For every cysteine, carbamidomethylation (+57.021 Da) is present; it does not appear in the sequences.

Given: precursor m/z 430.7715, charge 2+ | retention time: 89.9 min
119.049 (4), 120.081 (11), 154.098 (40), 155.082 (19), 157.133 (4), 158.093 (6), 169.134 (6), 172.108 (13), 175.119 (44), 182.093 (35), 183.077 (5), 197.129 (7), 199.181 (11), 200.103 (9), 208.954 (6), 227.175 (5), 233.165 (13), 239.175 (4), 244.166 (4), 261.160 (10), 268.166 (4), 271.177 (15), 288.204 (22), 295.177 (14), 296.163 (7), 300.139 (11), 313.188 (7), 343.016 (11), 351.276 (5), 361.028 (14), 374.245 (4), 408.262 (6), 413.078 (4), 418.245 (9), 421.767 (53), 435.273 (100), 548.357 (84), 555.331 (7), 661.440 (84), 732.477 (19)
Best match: QALLFLR
P(correct): 0.99
Other candidates: n/a
Error: +0.6 ppm; Bonds covered: 6 of 6; Protein match: NAD-specific glutamate dehydrogenase (gdh, O53203); Position in protein: 388-394; Organism: Mycobacterium tuberculosis; Neutral mass: 859.528 Da
Fragment ions: 175.119 = y1; 288.204 = y2; 435.273 = y3; 548.357 = y4; 661.440 = y5; 732.477 = y6; 200.103 = b2; 313.188 = b3; 158.093 = y1-NH3; 271.177 = y2-NH3; 418.245 = y3-NH3; 182.093 = b2-H2O; 183.077 = b2-NH3; 295.177 = b3-H2O; 296.163 = b3-NH3; 408.262 = b4-H2O; 555.331 = b5-H2O; 172.108 = a2; 421.767 = parent-H2O++; 199.181 = internal LL-CO; 227.175 = internal LL; 233.165 = internal LF-CO; 261.160 = internal LF; 374.245 = internal LLF; 120.081 = immonium F

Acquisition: The sample derives from Mycobacterium tuberculosis H37Rv. Enzyme used for proteolysis: trypsin. The mass spectrometer was Orbitrap Eclipse.